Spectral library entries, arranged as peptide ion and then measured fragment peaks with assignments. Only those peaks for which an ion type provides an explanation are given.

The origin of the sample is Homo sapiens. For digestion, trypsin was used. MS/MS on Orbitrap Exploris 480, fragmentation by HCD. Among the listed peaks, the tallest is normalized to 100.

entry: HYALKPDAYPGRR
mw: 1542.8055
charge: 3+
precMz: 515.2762
136.0755   62.18 <immonium Y>
175.1183   92.02 <y1>
242.1858   18.56 <int(LK)>
243.1508   22.44 <y4++>
273.1353   76.89 <a2>
301.1283   75.16 <b2>
354.1562   18.07 <b3-H2O>
360.1985   77.40 <y6++>
372.1640   20.69 <b3>
466.2401   63.59 <y8++>
468.2645   15.95 <y4-NH3>
469.5895   12.44 <y12+++>
485.2917   26.96 <y4>
530.2826   27.89 <y9++>
586.8275   27.12 <y10++>
613.3419   15.48 <b5>
622.3469   100.00 <y11++>
695.3561   10.52 <y12-NH3++>
702.3625   12.73 <y6-NH3>
703.8781   90.15 <y12++>
719.3941   36.44 <y6>
914.4545   29.86 <y8-NH3>
931.4707   34.78 <y8>
$$$$
Conf.: 99%